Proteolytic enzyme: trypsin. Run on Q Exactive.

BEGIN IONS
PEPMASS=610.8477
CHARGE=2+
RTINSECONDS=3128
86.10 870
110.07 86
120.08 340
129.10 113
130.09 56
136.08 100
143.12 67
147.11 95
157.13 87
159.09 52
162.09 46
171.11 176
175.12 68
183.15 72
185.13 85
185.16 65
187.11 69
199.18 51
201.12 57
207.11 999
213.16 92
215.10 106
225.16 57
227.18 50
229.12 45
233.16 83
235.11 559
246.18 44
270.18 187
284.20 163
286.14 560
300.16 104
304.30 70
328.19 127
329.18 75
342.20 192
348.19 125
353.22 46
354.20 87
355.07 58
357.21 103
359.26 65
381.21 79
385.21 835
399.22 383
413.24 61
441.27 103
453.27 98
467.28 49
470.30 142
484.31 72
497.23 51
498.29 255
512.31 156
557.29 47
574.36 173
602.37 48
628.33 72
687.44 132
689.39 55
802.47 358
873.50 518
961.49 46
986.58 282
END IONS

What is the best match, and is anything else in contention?
SFLADLSQLVK
Assignment confidence: confident, 99%

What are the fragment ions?
86.10 -> imm L/I; 120.08 -> imm F; 129.10 -> y1-H2O; 130.09 -> y1-NH3; 147.11 -> y1; 157.13 -> internal LA-CO; 185.13 -> internal LA; 185.16 -> internal LV-CO; 201.12 -> internal LS; 207.11 -> a2; 213.16 -> internal LV; 229.12 -> internal DL; 235.11 -> b2; 246.18 -> y2; 329.18 -> internal LSQ; 348.19 -> b3; 359.26 -> y3; 470.30 -> y4-NH3; 574.36 -> y5; 687.44 -> y6; 802.47 -> y7; 873.50 -> y8; 986.58 -> y9